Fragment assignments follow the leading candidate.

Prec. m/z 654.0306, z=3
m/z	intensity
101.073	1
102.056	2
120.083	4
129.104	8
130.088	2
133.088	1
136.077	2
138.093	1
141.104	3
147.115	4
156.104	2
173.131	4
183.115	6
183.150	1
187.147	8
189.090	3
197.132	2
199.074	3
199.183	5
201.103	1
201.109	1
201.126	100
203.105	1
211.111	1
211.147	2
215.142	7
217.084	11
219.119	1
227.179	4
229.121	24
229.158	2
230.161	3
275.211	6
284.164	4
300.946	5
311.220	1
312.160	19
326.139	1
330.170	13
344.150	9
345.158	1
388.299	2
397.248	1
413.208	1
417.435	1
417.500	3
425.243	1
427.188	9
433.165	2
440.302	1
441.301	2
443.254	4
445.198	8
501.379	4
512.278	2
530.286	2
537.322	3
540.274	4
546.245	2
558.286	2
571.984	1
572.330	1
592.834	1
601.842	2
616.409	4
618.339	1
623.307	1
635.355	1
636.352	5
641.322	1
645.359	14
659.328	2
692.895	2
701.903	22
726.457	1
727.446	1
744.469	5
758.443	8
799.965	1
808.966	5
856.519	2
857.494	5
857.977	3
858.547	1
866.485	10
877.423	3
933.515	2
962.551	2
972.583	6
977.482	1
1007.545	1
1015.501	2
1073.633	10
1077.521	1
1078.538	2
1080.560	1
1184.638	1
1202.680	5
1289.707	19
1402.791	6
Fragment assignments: 147.12 [y1 +K]; 275.21 [y2 +K]; 388.30 [y3 +L]; 501.38 [y4 +L]; 616.41 [y5 +D]; 744.47 [y6 +Q]; 972.58 [y8 +DI]; 1073.63 [y9 +T]; 537.32 [y9^2+]; 1202.68 [y10 +E]; 601.84 [y10^2+]; 1289.71 [y11 +S]; 645.36 [y11^2+]; 1402.79 [y12 +L]; 701.90 [y12^2+]; 758.44 [y13^2+ +I]; 808.97 [y14^2+ +T]; 866.49 [y15^2+ +D]; 229.12 [b2 +DL]; 344.15 [b3 +D]; 445.20 [b4 +T]; 558.29 [b5 +I]; 129.10 [y1-H2O]; 130.09 [y1-NH3]; 726.46 [y6-H2O]; 727.45 [y6-NH3]; 592.83 [y10-H2O^2+]; 636.35 [y11-H2O^2+]; 692.90 [y12-H2O^2+]; 799.97 [y14-H2O^2+]; 857.98 [y15-NH3^2+]; 211.11 [b2-H2O]; 326.14 [b3-H2O]; 427.19 [b4-H2O]; 540.27 [b5-H2O]; 201.13 [a2]; 530.29 [a5]; 187.15 [int(TI-CO)]; 189.09 [int(DT-CO)]; 197.13 [int(TI-H2O)]; 199.07 [int(DT-H2O)]; 199.18 [int(IL-CO)]; 215.14 [int(TI)]; 217.08 [int(DT)]; 227.18 [int(IL)]; 312.16 [int(LDT-H2O)]; 330.17 [int(LDT)]; 433.17 [int(SETD)]; 443.25 [int(LDTI)]; 101.07 [imm(Q)]; 102.06 [imm(E)]
Suggested sequence: DLDTILSETDIQDLLKK, 99%
Modifications: none
Molecular formula: C85H146N20O32
Calculated mass: 1959.0412 Da
Error: +14.7 ppm
Precursor neutral mass: 1959.070 Da
Residues whose order the peaks leave open: D1-L2, D10-I11

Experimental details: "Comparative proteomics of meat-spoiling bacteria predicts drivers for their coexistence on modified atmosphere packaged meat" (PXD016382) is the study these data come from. The protease here was trypsin. Instrument used: Q Exactive HF-X. Fragmentation used: HCD.